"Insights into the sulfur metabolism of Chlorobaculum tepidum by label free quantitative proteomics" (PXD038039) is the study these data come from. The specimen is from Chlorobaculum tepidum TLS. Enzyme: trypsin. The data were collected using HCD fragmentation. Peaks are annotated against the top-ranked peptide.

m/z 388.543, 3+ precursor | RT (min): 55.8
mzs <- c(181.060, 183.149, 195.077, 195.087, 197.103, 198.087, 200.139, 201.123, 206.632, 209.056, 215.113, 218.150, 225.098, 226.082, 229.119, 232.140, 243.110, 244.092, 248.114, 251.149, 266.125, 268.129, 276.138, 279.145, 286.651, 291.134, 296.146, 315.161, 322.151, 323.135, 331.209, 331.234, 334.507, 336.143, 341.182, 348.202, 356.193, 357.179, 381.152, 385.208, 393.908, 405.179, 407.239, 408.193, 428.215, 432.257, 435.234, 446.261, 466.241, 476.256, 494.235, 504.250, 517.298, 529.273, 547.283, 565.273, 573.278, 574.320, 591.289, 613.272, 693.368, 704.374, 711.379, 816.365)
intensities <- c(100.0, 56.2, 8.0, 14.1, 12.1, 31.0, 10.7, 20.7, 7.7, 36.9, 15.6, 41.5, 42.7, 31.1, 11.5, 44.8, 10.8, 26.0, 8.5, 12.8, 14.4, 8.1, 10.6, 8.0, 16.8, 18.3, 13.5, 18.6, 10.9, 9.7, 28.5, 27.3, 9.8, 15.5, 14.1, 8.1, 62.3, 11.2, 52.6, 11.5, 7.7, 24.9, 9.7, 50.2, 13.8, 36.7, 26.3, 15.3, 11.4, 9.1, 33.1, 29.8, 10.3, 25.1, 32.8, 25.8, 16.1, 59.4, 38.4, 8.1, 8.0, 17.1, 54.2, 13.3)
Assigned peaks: {"y2-H2O": 200.139, "y2-NH3": 201.123, "a2": 215.113, "y2": 218.150, "b2-H2O": 225.098, "b2-NH3": 226.082, "b2": 243.110, "internal GAD": 244.092, "internal HGA": 266.125, "b5-H2O(2+)": 286.651, "b6-H2O(2+)": 315.161, "b3-H2O": 322.151, "b3-NH3": 323.135, "y3": 331.234, "internal PIH": 348.202, "y7(2+)": 356.193, "internal GADL": 357.179, "internal HGAD": 381.152, "b8-H2O(2+)": 408.193, "b4-H2O": 435.234, "y4": 446.261, "y5": 517.298, "b5-NH3": 573.278, "y6": 574.320, "internal PIHGAD": 591.289, "y7-H2O": 693.368, "y7": 711.379, "b8-NH3": 816.365}
Candidate: QNPIHGADLAK
Certainty: very strong
Mods: none
Elemental formula: C50H82N16O16
Monoisotopic mass: 1162.6095 Da
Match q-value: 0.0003
Protein match: NAD(P)-binding domain-containing protein (CT0483, Q8KF49)
Organism: Chlorobaculum tepidum
Neutral mass: 1162.607 Da
Residues the ladder does not order: Q1-N2, P3-I4, A10-K11
Probable co-eluting peptide: M(ox)KEVIDTVGR (3+, m/z 388.54): y2 232.140, b2 276.138, y3 331.209, b3 405.179, y4 432.257, b4 504.250, y5 547.283